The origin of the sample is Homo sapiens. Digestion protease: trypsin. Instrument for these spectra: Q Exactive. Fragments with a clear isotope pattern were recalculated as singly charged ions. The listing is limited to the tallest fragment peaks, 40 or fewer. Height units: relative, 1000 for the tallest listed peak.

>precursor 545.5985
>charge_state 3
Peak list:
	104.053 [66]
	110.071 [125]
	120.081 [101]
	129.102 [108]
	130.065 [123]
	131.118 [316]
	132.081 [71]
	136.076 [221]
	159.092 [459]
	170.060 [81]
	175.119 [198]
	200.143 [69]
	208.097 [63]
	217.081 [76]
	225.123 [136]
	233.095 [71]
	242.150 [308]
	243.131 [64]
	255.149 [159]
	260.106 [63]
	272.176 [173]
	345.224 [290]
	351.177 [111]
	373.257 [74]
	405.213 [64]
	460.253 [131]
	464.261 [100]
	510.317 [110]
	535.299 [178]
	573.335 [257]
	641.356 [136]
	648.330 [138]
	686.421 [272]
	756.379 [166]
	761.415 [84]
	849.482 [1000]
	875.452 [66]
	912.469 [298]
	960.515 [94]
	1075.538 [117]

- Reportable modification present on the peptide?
  No modifications to list.

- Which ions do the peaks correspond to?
  175.119 is y1; 373.257 is y3; 510.317 is y4; 641.356 is y5; 756.379 is y6; 912.469 is y8; 1075.538 is y9; 272.176 is a2; 104.053 is immonium M; 110.071 is immonium H; 136.076 is immonium Y; 159.092 is immonium W

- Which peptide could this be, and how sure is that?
  WLEMYGVDMHVVR, 99%

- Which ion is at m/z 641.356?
  m/z 641.356 represents y5, namely the last 5 residues (MHVVR), charge 1+.

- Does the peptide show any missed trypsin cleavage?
  The peptide contains none.

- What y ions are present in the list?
  y1, y3, y4, y5, y6, y8 and y9.

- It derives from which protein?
  Band 4.1-like protein 4B (EPB41L4B, Q9H329), residues 268 to 280.